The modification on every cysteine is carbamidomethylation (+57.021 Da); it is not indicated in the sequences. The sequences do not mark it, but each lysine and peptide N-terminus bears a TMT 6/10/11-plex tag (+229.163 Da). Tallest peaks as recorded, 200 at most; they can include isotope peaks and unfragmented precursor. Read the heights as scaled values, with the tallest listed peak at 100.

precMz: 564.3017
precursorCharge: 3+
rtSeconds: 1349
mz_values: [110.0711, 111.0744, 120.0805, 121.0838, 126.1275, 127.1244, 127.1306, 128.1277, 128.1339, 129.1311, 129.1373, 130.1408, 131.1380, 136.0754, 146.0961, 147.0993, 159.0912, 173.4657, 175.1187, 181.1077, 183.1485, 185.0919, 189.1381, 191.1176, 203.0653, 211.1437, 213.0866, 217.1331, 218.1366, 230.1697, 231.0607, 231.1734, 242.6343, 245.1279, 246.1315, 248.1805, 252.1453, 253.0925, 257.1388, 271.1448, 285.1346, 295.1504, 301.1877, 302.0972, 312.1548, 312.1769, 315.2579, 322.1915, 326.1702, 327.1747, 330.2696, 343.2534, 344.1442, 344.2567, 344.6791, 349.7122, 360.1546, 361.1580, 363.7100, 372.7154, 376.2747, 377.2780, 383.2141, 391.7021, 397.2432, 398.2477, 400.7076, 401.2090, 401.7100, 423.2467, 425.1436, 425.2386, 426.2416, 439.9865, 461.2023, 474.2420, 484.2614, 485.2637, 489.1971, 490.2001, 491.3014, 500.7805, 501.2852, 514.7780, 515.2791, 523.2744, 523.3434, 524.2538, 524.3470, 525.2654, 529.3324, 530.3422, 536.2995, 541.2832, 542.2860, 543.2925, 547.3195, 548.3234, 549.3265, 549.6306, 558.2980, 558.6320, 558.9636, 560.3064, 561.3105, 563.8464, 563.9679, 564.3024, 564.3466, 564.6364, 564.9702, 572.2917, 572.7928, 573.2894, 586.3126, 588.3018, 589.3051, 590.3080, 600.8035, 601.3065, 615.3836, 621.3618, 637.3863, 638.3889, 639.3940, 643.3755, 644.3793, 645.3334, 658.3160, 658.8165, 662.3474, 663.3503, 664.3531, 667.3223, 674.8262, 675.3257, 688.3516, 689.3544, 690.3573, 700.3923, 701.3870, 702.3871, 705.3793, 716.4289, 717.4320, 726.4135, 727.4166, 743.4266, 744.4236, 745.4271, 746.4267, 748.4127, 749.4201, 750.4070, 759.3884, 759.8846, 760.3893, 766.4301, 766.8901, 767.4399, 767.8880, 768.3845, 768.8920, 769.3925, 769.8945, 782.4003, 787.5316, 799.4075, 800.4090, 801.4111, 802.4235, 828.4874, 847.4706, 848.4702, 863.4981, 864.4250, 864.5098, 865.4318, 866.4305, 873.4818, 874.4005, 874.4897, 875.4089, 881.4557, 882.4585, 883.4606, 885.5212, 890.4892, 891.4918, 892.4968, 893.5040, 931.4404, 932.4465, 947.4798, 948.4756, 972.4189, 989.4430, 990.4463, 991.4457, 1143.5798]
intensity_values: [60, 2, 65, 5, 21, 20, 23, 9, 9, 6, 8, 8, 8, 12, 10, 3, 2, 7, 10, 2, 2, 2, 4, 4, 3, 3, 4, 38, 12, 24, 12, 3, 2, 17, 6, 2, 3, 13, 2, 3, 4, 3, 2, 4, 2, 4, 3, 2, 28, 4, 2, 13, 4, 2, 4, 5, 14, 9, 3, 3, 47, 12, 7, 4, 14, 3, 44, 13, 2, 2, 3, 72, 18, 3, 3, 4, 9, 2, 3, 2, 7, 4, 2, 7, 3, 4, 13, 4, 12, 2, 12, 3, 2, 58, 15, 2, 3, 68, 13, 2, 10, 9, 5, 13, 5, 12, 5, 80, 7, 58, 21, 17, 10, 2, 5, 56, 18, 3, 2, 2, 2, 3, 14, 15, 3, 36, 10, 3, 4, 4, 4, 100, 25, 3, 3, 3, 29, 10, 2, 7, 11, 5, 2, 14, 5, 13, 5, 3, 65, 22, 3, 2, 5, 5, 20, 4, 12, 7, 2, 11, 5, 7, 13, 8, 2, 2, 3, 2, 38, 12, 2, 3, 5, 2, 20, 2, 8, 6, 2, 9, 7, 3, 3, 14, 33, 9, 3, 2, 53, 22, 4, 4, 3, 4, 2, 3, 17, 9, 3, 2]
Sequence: LWNTFHDGDK
Confidence: 99%
Elemental formula: C72[13C]8H117N17[15N]2O21; Precursor mass error: -2.8 ppm; Explained intensity: 55%; Backbone bonds with an ion: 9 of 9; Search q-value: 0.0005; Organism: Chaetomium thermophilum; Neutral mass: 1689.883 Da; Order taken from the database: none
Annotated peaks: 110.07 Imm-H, 111.07 Imm-H isotope, 120.08 Imm-F, 121.08 Imm-F isotope, 126.13 reporter, 127.12 reporter, 127.13 reporter, 128.13 reporter, 128.13 reporter, 129.13 reporter, 129.14 reporter, 130.14 reporter, 131.14 reporter, 159.09 Imm-W, 230.17 intact tag, 231.17 intact tag isotope, 253.09 int HD, 257.14 int FH-CO, 285.13 int FH, 315.26 a1, 343.25 b1, 344.26 b1 isotope, 376.27 y1, 377.28 y1 isotope, 391.70 y5-H2O^2+, 400.71 y5^2+, 401.21 y5^2+ isotope, 401.71 y5^2+ 2nd isotope, 425.14 int HDGD, 474.24 y6^2+, 491.30 y2, 514.78 b6^2+, 515.28 b6^2+ isotope, 529.33 b2, 548.32 y3, 549.33 y3 isotope, 558.30 precursor-H2O^3+, 558.63 precursor-H2O^3+ isotope, 558.96 precursor-H2O^3+ 2nd isotope, 564.30 precursor^3+, 564.64 precursor^3+ isotope, 564.97 precursor^3+ 2nd isotope, 572.29 b7^2+, 572.79 b7^2+ isotope, 573.29 b7^2+ 2nd isotope, 600.80 b8^2+, 601.31 b8^2+ isotope, 615.38 a3, 643.38 b3, 644.38 b3 isotope, 645.33 y4-H2O, 658.32 b9^2+, 658.82 b9^2+ isotope, 663.35 y4, 664.35 y4 isotope, 674.83 y9^2+, 675.33 y9^2+ isotope, 716.43 a4, 717.43 a4 isotope, 726.41 b4-H2O, 727.42 b4-H2O isotope, 744.42 b4, 745.43 b4 isotope, 746.43 b4 2nd isotope, 782.40 y5-H2O, 800.41 y5, 801.41 y5 isotope, 863.50 a5, 873.48 b5-H2O, 874.49 b5-H2O isotope, 891.49 b5, 892.50 b5 isotope, 893.50 b5 2nd isotope, 947.48 y6, 948.48 y6 isotope, 1143.58 b7

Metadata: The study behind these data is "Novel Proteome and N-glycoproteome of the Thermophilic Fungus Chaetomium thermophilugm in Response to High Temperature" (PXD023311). The sample material stems from Thermochaetoides thermophila. Conditions of this sample: strain: CGMCC 3.17990; material: mycelium; medium: CCM medium; time: 3 days growth; temperature: 30, 50 and 55 °C mixed in one TMT set; fraction: 5. Proteins were digested with trypsin. Mass spectrometer Q Exactive Plus, fragmentation HCD.